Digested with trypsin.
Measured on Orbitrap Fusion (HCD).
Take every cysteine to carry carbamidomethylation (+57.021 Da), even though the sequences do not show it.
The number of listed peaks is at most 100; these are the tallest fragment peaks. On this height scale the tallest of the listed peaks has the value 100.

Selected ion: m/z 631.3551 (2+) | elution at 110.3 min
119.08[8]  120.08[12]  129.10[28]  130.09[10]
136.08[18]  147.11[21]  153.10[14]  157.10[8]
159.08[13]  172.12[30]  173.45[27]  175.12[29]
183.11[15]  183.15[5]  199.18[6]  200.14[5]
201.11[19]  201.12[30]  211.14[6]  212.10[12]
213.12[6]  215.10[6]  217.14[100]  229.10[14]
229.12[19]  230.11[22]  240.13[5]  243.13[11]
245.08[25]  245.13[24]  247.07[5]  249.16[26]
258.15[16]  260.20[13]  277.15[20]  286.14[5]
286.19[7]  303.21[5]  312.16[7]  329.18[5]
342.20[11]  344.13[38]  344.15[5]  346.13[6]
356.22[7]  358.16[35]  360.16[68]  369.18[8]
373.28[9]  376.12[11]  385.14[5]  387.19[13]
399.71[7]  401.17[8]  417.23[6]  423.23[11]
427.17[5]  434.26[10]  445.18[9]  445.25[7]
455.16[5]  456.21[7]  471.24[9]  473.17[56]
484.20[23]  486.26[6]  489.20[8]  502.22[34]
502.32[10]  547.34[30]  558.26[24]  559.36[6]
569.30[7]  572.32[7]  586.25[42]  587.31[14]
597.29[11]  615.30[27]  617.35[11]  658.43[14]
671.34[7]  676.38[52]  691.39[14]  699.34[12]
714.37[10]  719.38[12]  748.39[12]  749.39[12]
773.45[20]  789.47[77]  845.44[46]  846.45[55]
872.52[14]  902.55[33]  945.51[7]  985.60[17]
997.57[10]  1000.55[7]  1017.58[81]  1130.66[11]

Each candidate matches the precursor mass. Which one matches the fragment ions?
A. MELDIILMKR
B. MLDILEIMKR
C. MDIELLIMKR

B. Compare the matched b and y ions: 6 for A, 11 for B and 9 for C.

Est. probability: 99%
Fragment assignments:
mz,ion
175.12,y1
217.14,a2
245.13,b2
286.19,y2-NH3
303.21,y2
342.20,internal LDI
356.22,internal ILE
360.16,b3
417.23,y3-NH3
434.26,y3
471.24,internal DILE
547.34,y4
676.38,y5
789.47,y6
902.55,y7
1000.55,y8-NH3
1017.58,y8
1130.66,y9